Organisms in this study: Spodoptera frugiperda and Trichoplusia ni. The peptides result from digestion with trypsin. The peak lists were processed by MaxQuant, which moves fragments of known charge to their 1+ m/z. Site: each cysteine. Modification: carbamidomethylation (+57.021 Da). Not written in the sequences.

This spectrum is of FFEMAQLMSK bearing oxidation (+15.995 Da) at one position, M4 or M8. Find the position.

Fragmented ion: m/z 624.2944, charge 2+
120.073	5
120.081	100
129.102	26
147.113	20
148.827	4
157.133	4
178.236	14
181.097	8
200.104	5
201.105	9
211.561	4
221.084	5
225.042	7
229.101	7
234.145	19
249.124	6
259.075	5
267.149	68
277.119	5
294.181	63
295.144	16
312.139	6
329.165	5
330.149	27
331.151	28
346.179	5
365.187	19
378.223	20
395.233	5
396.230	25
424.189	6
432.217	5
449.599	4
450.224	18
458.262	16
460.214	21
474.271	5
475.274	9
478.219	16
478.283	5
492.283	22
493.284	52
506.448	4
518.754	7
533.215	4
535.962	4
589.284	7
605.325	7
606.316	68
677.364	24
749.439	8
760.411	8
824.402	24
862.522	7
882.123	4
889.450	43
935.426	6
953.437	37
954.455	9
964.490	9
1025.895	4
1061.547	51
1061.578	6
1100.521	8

Compatible with y3 at 365.187 and y6 at 677.364: M4. Not compatible: M8. The modification lies on M4, hence FFEM(ox)AQLMSK.

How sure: 99%
Fragment ions:
147.113,y1
234.145,y2
365.187,y3
677.364,y6
824.402,y7
953.437,y8
1100.521,y9
295.144,b2
424.189,b3
129.102,y1-H2O
889.450,y8-CH4SO
935.426,y8-H2O
267.149,a2
120.081,F immonium